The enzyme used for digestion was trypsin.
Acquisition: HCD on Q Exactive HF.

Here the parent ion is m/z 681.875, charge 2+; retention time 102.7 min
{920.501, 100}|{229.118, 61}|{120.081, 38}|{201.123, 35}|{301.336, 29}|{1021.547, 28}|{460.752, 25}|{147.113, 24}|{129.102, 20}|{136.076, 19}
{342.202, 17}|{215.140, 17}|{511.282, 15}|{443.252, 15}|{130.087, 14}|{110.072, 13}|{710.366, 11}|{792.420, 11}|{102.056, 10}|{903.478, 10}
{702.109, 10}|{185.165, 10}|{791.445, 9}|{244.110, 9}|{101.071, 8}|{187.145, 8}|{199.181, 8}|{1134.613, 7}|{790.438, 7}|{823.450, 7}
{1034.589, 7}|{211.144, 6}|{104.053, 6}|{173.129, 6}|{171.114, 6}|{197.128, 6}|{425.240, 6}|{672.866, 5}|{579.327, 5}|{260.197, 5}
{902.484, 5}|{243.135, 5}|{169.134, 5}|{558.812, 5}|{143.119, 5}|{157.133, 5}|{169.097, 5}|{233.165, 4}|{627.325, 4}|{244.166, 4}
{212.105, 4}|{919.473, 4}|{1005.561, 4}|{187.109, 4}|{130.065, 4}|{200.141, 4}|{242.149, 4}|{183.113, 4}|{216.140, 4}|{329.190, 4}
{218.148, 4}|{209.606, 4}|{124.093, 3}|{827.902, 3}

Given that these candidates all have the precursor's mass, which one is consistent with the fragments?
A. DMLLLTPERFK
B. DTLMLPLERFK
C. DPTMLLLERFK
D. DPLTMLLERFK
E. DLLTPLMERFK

E, peptide DLLTPLMERFK. The counts of b and y ions that match are 2 for A, 2 for B, 2 for C, 2 for D and 11 for E.

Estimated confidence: very strong, 99%
Fragment matches: 102.06 -> imm E, 104.05 -> imm M, 120.08 -> imm F, 129.10 -> y1-H2O, 130.09 -> y1-NH3, 147.11 -> y1, 187.15 -> LT-CO internal, 197.13 -> LT-H2O internal, 201.12 -> a2, 211.14 -> PL internal, 215.14 -> LT internal, 229.12 -> b2, 342.20 -> b3, 425.24 -> b4-H2O, 443.25 -> b4, 460.75 -> y7++, 511.28 -> y8++, 558.81 -> y9-H2O++, 579.33 -> y4, 627.33 -> PLMER internal, 672.87 -> p-H2O++, 710.37 -> y5, 823.45 -> y6, 902.48 -> y7-H2O, 903.48 -> y7-NH3, 920.50 -> y7, 1021.55 -> y8